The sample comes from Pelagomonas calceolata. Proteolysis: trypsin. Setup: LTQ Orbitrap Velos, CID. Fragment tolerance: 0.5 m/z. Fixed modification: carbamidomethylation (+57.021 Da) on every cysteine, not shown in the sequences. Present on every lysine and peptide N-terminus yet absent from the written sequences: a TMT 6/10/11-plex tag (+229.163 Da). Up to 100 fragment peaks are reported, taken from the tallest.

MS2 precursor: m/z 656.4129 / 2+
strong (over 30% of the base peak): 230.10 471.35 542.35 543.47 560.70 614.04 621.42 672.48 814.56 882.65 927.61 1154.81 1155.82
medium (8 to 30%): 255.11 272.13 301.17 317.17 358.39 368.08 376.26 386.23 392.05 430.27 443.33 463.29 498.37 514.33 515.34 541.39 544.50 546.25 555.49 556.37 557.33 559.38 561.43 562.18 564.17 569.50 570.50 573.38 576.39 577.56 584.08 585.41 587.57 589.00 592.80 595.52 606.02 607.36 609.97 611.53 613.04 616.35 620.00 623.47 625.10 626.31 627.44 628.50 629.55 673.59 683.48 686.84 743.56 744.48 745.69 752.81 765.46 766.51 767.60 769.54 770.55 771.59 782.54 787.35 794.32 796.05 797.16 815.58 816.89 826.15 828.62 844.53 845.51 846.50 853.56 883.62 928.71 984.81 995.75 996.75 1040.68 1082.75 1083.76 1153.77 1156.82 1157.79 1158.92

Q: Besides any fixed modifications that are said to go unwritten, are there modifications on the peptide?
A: No, none to report.

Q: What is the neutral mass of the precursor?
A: First m/z − 1.00728, then × 2: 1310.811 Da.

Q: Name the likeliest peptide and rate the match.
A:
1. SLLEAALLPR - 0.99

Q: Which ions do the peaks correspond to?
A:
498.37  y4
569.50  y5
769.54  y7
882.65  y8
995.75  y9
430.27  b2
543.47  b3
672.48  b4
743.56  b5
814.56  b6
927.61  b7
1040.68  b8
623.47  y6-NH3
544.50  b3 M+1
673.59  b4 M+1
770.55  y7 M+1
815.58  b6 M+1
883.62  y8 M+1
928.71  b7 M+1
996.75  y9 M+1

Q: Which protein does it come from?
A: Uncharacterized protein (PCAL00307_LOCUS20702, A0A7S4EDG4), residues 216 to 225 (not unique: other genes encoding it, 1).

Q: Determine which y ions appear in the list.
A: y4, y5, y7, y8 and y9.

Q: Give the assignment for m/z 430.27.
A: m/z 430.27 is assigned as b2, that is, the first 2 residues (SL), charge 1+.